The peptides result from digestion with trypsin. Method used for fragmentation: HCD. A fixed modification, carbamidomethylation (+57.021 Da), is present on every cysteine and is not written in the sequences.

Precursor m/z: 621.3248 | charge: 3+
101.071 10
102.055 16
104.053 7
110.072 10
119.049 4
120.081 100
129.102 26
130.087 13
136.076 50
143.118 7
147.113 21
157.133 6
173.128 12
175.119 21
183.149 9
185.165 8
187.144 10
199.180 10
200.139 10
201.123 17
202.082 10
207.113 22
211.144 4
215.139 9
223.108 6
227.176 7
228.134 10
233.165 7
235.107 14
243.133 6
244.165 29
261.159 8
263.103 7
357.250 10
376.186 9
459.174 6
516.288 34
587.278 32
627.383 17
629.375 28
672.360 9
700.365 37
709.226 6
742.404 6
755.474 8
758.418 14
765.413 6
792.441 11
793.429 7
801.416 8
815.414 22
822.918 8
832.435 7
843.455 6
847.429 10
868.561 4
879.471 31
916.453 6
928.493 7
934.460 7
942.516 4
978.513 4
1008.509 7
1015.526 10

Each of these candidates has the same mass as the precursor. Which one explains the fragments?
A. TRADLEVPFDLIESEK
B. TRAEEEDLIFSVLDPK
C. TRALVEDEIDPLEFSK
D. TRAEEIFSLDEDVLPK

The peptide is TRAEEIFSLDEDVLPK (D).

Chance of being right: 0.99
Labelled peaks:
mz,ion
147.113,y1+
244.165,y2+
357.250,y3+
815.414,y7+
928.493,y8+
1015.526,y9+
587.278,b5+
700.365,b6+
847.429,b7+
934.460,b8+
129.102,y1-H2O+
130.087,y1-NH3+
916.453,b8-H2O+
459.174,internal-DEDV
102.055,imm. E
120.081,imm. F